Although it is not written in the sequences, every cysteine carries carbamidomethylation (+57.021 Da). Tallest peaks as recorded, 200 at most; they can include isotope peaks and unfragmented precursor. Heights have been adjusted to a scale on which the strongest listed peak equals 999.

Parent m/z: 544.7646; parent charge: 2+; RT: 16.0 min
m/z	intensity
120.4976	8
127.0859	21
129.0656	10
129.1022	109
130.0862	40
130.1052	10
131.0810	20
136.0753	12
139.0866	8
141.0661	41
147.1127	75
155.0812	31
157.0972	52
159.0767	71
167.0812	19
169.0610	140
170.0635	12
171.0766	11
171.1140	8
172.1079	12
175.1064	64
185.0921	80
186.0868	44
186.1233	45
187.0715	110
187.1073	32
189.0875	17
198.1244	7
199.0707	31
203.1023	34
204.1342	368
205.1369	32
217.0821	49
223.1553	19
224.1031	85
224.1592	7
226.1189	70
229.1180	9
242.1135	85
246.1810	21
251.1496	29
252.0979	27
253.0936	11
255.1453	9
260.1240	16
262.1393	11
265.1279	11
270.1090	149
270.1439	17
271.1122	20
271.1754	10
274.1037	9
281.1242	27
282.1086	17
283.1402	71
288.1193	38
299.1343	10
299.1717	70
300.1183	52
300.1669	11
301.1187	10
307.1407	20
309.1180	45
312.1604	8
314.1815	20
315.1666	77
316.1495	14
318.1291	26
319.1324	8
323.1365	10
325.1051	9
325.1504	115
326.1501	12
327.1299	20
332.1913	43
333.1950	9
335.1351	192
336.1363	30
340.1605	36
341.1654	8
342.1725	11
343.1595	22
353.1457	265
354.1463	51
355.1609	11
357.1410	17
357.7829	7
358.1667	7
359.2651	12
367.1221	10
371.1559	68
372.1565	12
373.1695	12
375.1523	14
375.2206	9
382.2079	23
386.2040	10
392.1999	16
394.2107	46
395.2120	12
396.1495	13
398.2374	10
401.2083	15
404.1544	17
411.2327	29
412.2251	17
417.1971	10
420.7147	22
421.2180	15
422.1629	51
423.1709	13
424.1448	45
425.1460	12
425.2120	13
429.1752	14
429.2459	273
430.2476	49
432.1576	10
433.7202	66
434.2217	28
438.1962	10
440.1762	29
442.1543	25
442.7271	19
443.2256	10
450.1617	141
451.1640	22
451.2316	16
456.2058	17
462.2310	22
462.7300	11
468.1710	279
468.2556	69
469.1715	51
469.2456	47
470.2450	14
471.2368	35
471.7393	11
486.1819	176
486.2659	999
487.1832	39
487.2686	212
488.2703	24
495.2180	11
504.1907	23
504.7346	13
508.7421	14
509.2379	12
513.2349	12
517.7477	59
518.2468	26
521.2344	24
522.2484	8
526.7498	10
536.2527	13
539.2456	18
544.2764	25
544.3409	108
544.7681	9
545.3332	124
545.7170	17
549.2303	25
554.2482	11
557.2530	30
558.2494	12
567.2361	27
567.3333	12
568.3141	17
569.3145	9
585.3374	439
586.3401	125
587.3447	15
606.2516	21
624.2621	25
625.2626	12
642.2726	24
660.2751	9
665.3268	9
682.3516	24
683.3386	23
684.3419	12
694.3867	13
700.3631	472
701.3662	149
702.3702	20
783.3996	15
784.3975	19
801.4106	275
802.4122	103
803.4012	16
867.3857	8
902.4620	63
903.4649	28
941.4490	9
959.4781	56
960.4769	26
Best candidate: EGTTDVGPQGK - 99%
Molecular formula: C44H73N13O19 | Calculated monoisotopic mass: 1087.5146 Da | Precursor mass error: +0.1 ppm | Intensity explained: 65% | Backbone bonds with an ion: 10 of 10 | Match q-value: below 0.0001 | Order taken from the database: none
Ion assignments:
486.2659: y5+
700.3631: y7+
585.3374: y6+
204.1342: y2+
801.4106: y8+
429.2459: y4+
487.2686: y5+ 13C
486.1819: b5-H2O+
270.1090: b3-H2O+
701.3662: y7+ 13C
169.0610: b2-H2O+
586.3401: y6+ 13C
187.0715: b2+
129.1022: y1-H2O+
802.4122: y8+ 13C
185.0921: int TT-H2O
315.1666: y3-NH3+
147.1127: y1+
283.1402: int GPQ
159.0767: a2+
226.1189: int PQ
371.1559: b4-H2O+
175.1064: int TT-CO
902.4620: y9+
959.4781: y10+
157.0972: int VG
300.1183: int TTD-H2O
430.2476: y4+ 13C
217.0821: int TD
469.2456: y5-NH3+
186.1233: y2-H2O+
186.0868: int QG
332.1913: y3+
130.0862: y1-NH3+
487.1832: b5-H2O+ 13C
288.1193: b3+
340.1605: int GPQG
471.2368: y10-H2O++
203.1023: int TT
187.1073: y2-NH3+
205.1369: y2+ 13C
155.0812: int GP
199.0707: int TD-H2O
411.2327: y4-H2O+
903.4649: y9+ 13C
960.4769: y10+ 13C
318.1291: int TTD
642.2726: b7-H2O+
682.3516: y7-H2O+
488.2703: y5+ 13C2
683.3386: y7-NH3+
504.1907: b5+
382.2079: int VGPQ
127.0859: int GP-CO
314.1815: y3-H2O+
271.1122: b3-H2O+ 13C
702.3702: y7+ 13C2
442.7271: y9-H2O++
189.0875: int TD-CO
568.3141: y6-NH3+
260.1240: a3+
392.1999: y8-H2O++
401.2083: y8++
783.3996: y8-H2O+
587.3447: y6+ 13C2
316.1495: int TDV
375.1523: int GTTD
470.2450: y5-NH3+ 13C
536.2527: prec-NH3++
373.1695: int TDVG
170.0635: b2-H2O+ 13C
684.3419: y7-NH3+ 13C
372.1565: b4-H2O+ 13C
342.1725: y7-NH3++
471.7393: y10-H2O++ 13C
417.1971: int TTDV
301.1187: int TTD-H2O 13C
130.1052: y1-H2O+ 13C
443.2256: y9-H2O++ 13C
333.1950: y3+ 13C
569.3145: y6-NH3+ 13C
544.7681: prec++
341.1654: int GPQG 13C
319.1324: int TTD 13C
867.3857: b9-H2O+
198.1244: int PQ-CO

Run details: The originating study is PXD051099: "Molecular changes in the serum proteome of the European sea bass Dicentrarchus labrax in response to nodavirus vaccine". In terms of species, the sample is from Dicentrarchus labrax. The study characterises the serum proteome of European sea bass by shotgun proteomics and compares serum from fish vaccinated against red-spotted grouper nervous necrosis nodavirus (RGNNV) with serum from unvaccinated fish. Serum proteins run briefly into SDS-PAGE, excised as a single band, trypsin digested; peptides separated by reverse-phase nanoLC (Vanquish Neo) and analysed label-free on an Orbitrap Exploris 480. The sample: material: blood serum. Proteolytic enzyme: trypsin. The data come from Orbitrap Exploris 480.